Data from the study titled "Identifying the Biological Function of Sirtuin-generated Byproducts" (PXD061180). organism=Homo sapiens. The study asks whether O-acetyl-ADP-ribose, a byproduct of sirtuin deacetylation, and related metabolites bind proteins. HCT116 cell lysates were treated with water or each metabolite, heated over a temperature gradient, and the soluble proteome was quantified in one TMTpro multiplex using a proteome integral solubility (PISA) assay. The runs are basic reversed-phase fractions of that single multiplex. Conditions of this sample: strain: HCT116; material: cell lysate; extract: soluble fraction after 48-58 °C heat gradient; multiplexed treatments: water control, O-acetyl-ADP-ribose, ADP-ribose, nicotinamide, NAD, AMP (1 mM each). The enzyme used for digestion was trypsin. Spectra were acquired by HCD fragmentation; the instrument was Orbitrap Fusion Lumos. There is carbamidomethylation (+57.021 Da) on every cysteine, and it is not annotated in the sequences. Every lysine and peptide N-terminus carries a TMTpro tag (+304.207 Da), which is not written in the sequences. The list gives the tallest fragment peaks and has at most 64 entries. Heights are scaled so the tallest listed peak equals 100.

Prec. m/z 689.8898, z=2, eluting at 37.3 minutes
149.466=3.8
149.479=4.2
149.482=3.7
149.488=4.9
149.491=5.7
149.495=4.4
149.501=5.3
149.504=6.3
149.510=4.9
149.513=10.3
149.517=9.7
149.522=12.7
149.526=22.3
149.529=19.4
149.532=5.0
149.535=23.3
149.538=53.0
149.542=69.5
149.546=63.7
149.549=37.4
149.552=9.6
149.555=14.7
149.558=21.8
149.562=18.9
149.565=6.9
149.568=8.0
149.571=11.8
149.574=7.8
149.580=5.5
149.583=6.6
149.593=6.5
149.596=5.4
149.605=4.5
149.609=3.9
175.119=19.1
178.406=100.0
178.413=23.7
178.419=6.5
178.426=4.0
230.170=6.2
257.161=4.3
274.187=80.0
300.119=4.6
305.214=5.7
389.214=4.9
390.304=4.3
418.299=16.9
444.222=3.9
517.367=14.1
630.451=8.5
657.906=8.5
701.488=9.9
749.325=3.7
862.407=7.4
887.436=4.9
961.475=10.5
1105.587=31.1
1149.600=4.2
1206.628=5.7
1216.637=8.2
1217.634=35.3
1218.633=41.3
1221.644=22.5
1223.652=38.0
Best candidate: LVLACEDVR
Confidence: secure, 99%
Lower-ranked matches: nothing close
PTMs: only the fixed ones
Calculated mass: 1377.7611 Da
Bonds covered: 7 of 8
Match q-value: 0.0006
From protein: Thyroid receptor-interacting protein 11 (TRIP11, Q15643)
Protein positions: 682-690
Stretches of unproven order: C5-E6
Fragment assignments:
y1	175.12
y2-NH3	257.16
y2	274.19
intact tag	305.21
y3	389.21
a1	390.30
b1	418.30
b2	517.37
b3	630.45
b4	701.49
y6	749.33
y7	862.41
y8	961.48
b7	1105.59